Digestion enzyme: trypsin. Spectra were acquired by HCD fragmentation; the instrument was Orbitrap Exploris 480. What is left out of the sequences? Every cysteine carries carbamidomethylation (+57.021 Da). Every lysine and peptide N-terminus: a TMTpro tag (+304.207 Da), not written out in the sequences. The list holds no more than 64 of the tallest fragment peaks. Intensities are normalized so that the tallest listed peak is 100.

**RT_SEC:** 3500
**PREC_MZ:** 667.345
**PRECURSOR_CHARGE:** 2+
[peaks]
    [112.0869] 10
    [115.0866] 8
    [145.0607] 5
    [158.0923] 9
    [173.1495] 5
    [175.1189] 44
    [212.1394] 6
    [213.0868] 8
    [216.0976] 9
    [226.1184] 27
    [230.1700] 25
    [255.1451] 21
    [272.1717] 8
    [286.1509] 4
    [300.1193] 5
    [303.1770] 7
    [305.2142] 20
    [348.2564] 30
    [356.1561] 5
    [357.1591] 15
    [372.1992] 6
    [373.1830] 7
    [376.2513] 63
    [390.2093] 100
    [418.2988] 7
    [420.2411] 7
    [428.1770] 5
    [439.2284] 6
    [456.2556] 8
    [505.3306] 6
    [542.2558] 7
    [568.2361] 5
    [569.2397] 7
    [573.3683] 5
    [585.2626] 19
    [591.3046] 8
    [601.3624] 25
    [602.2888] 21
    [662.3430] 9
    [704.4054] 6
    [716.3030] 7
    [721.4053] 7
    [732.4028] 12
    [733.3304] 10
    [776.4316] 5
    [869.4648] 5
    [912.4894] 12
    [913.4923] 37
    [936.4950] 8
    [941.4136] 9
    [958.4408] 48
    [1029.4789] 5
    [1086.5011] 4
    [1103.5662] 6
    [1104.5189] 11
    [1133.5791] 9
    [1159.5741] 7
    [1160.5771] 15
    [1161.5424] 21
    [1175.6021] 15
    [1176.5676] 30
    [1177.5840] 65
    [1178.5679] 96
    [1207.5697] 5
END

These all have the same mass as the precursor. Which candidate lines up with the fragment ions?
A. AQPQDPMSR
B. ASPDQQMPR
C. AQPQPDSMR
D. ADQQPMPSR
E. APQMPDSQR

(E)
The b and y ion matches total 6 for A, 5 for B, 6 for C, 4 for D and 10 for E.

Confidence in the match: high, 99%
Peak identities: 175.1189 -> y1, 303.1770 -> y2, 390.2093 -> y3, 602.2888 -> y5, 733.3304 -> y6, 958.4408 -> y8, 376.2513 -> b1, 601.3624 -> b3, 732.4028 -> b4, 1159.5741 -> b8, 158.0923 -> y1-NH3, 286.1509 -> y2-NH3, 372.1992 -> y3-H2O, 373.1830 -> y3-NH3, 585.2626 -> y5-NH3, 716.3030 -> y6-NH3, 941.4136 -> y8-NH3, 348.2564 -> a1, 573.3683 -> a3, 704.4054 -> a4, 213.0868 -> int PD, 216.0976 -> int SQ, 226.1184 -> int PQ, 300.1193 -> int PDS, 357.1591 -> int PQM, 428.1770 -> int PDSQ, 569.2397 -> int PQMPD, 112.0869 -> Imm-R-NH3, 305.2142 -> tag ion
Probably mixed in: DGNALTPSPR (2+), giving 272.1717 -> y2, 456.2556 -> y4, 591.3046 -> b3, 662.3430 -> b4, 912.4894 -> y9